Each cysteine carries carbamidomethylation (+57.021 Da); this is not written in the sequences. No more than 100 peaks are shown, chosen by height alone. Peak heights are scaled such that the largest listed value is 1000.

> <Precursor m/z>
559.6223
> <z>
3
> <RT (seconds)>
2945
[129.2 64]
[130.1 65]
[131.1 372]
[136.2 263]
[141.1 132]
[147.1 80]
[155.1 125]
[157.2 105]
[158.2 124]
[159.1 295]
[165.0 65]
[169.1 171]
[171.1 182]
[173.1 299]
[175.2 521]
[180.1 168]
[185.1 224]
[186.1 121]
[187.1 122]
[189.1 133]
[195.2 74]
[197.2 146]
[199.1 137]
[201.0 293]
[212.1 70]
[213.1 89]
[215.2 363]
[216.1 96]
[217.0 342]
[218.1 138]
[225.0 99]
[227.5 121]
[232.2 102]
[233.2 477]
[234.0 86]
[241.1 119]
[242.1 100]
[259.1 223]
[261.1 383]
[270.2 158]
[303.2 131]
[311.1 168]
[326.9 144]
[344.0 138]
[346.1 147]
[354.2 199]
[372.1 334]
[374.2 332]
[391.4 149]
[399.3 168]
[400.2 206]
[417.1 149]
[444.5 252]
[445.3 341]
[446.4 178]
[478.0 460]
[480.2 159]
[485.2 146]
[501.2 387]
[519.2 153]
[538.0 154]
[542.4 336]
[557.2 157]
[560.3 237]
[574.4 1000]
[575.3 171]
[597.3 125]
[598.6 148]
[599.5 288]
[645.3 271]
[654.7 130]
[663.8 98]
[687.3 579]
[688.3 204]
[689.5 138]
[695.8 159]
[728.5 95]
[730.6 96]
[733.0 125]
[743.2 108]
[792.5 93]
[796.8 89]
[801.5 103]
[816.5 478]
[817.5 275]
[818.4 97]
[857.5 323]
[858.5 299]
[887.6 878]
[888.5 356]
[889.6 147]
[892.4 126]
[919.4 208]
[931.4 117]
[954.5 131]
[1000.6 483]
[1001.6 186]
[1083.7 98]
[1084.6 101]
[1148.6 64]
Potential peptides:
#1 ASEELM[Oxidation]IAEIEAAKR [99%]
Molecular formula: C70H121N19O26S; Calculated mass: 1675.8451 Da; Share of listed intensity explained: 37%; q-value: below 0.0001; Protein: Chorismate synthase (aroC, A0QWQ9); Organism: Mycolicibacterium smegmatis; Neutral mass: 1675.845 Da; Order taken from the database: A1-S2, L5-M6, I10-E11
Fragment ions:
| m/z | ion |
|---|---|
| 175.2 | y1 |
| 303.2 | y2 |
| 374.2 | y3 |
| 445.3 | y4 |
| 687.3 | y6 |
| 816.5 | y7 |
| 887.6 | y8 |
| 444.5 | y8²⁺ |
| 1000.6 | y9 |
| 501.2 | y9²⁺ |
| 159.1 | b2 |
| 417.1 | b4 |
| 158.2 | y1-NH3 |
| 141.1 | b2-H2O |
| 270.2 | b3-H2O |
| 131.1 | a2 |
| 574.4 | y5 or y10²⁺ |
| 688.3 | y6 13C |
| 817.5 | y7 13C |
| 888.5 | y8 13C |
| 1001.6 | y9 13C |

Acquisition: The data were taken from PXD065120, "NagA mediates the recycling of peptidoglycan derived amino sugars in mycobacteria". Species sampled: Mycolicibacterium smegmatis. Conditions of this sample: material: whole cells; medium: Middlebrook 7H9; time: mid-exponential phase (OD600 0.8); genotype: nagA deletion mutant. Digested with trypsin. Analysis was carried out on Orbitrap Fusion. Fragment tolerance: 0.5 m/z.